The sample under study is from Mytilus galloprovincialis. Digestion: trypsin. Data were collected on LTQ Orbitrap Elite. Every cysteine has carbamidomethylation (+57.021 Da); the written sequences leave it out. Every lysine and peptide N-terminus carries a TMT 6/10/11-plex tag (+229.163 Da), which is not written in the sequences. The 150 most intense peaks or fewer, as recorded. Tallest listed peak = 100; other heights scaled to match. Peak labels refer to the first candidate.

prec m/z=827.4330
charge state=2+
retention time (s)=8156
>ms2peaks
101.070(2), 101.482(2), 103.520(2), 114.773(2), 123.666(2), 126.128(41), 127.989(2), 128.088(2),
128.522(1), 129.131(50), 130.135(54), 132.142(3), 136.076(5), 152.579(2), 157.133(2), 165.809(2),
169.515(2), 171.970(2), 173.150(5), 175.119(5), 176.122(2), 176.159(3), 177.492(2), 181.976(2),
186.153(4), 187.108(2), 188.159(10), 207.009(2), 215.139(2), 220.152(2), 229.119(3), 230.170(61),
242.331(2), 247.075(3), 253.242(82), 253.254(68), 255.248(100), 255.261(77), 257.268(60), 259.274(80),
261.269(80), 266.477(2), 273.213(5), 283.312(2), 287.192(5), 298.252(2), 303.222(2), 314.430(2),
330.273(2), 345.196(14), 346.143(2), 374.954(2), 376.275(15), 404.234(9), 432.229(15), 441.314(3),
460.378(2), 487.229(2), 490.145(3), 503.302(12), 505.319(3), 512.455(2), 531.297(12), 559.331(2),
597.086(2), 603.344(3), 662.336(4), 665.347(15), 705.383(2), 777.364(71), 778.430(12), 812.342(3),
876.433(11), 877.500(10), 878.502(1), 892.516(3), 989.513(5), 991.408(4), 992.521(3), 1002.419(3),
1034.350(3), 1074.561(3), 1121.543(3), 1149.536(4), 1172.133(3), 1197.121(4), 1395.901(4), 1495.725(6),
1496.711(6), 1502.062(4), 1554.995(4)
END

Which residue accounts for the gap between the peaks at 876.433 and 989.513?
It works out to 113.080, which fits leucine or isoleucine (L/I) (residue mass 113.084).

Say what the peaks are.
376.275 -> y1+ +K, 505.319 -> y2+ +E, 665.347 -> y3+ +C, 778.430 -> y4+ +L, 877.500 -> y5+ +V, 992.521 -> y6+ +D, 345.196 -> b1+ +D, 432.229 -> b2+ +S, 531.297 -> b3+ +V, 662.336 -> b4+ +M, 777.364 -> b5+ +D, 876.433 -> b6+ +V, 989.513 -> b7+ +L, 1149.536 -> b8+ +C, 404.234 -> a2+, 503.302 -> a3+, 1121.543 -> a8+, 346.143 -> int VMD, 230.170 -> cleaved tag, 126.128 -> tag reporter, 129.131 -> tag reporter, 130.135 -> tag reporter, 878.502 -> y5+ iso1

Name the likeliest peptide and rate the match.
DSVMDVLCEK
Match probability: 99%

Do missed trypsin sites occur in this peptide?
Missed cleavages: none.